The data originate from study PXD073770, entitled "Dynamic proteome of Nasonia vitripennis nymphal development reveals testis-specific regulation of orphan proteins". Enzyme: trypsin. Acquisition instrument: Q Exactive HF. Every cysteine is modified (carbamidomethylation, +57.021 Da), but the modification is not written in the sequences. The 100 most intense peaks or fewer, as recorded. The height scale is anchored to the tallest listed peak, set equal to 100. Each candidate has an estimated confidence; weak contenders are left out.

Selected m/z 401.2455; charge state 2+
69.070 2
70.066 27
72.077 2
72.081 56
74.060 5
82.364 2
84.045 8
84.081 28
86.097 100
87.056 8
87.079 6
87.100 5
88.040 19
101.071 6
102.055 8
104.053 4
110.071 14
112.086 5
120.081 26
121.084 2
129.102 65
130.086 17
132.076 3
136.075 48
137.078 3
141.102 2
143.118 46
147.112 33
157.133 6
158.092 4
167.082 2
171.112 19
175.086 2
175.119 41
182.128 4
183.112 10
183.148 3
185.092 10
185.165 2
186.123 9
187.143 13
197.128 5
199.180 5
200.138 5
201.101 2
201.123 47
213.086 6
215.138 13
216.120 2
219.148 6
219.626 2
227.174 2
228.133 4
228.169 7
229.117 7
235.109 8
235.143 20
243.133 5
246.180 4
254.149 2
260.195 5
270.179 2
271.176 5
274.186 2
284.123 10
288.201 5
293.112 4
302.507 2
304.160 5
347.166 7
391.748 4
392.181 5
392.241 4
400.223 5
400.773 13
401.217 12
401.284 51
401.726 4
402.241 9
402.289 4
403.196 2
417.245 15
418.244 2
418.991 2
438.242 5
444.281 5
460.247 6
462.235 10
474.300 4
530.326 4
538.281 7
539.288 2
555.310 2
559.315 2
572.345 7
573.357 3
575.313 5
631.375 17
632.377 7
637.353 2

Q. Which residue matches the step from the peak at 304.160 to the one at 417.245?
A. With a residue mass of 113.084, leucine or isoleucine (L/I) matches the gap of 113.085.

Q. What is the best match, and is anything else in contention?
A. AVTLIER - confident, 98%

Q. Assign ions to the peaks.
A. 175.119: y1 +R | 304.160: y2 +E | 417.245: y3 +I | 530.326: y4 +L | 631.375: y5 +T | 171.112: b2 +AV | 158.092: y1-NH3 | 254.149: b3-H2O | 143.118: a2 | 392.241: p-H2O(2+) | 72.081: immonium V | 74.060: immonium T | 84.045: immonium E-H2O | 86.097: immonium L/I | 102.055: immonium E | 112.086: immonium R-NH3 | 87.100: immonium L/I 13C | 632.377: y5 13C

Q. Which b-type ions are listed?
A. b2.